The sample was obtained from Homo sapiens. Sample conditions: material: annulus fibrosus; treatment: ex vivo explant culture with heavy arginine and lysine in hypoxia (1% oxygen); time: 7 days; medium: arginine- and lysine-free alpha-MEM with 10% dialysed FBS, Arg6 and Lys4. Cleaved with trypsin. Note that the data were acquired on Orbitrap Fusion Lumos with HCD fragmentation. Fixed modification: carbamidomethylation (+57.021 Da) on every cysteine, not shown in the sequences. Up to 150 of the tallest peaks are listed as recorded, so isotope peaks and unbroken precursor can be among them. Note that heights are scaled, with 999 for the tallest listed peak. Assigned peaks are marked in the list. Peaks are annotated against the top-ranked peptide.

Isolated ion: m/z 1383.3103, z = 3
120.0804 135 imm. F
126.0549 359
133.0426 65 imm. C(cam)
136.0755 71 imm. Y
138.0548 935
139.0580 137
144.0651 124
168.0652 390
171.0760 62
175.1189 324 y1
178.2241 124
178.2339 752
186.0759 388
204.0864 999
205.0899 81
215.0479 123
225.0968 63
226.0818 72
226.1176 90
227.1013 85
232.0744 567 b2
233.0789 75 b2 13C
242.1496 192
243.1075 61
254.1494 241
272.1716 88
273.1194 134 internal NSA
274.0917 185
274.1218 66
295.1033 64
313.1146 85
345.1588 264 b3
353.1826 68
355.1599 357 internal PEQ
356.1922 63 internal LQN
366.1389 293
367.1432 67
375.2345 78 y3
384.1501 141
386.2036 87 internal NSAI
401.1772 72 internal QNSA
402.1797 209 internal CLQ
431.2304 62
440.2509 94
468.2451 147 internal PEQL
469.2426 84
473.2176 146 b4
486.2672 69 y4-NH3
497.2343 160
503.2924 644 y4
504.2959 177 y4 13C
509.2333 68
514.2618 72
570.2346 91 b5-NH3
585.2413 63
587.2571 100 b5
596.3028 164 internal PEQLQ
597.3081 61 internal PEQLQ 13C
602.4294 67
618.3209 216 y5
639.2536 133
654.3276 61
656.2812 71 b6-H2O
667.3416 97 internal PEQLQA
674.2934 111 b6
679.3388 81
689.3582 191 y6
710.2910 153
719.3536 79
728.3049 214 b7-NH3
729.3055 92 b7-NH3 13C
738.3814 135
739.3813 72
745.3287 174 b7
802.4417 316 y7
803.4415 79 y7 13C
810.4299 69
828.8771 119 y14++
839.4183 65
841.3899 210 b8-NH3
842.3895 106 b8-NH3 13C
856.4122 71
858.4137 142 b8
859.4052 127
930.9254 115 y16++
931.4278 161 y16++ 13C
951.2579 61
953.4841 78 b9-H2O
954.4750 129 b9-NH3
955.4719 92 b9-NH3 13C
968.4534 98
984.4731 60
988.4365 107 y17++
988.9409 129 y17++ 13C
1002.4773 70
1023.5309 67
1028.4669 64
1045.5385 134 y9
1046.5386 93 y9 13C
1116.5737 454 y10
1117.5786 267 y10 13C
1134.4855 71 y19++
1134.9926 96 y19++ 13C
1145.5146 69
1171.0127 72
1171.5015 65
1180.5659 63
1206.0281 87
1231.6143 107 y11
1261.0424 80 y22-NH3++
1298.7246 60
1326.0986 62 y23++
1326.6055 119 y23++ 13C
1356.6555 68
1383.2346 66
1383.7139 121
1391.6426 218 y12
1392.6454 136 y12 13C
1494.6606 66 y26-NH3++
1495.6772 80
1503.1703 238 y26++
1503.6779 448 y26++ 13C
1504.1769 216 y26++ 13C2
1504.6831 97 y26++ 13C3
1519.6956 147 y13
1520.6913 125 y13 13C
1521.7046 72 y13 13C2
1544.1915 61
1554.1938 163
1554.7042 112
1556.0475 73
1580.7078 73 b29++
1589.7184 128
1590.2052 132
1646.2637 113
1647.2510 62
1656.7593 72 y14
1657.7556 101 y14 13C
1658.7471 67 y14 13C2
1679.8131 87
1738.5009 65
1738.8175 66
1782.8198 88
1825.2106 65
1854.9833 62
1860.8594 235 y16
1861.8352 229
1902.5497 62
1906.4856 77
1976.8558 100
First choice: ACLQNSAIIATPEQLQAAYEDGFHQCDAGWLADQTVR, near certain, 99%
Modified residues: only the fixed ones | Precursor error: -1.8 ppm | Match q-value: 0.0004 | Source protein: Aggrecan core protein (ACAN, P16112) | Location: 174-210 | Organism: Homo sapiens | Observed mass: 4146.909 Da | Residues whose order the peaks leave open: A1-C2, I9-T11, P12-Q14, L15-A18, Y19-E20, G22-F23, T35-V36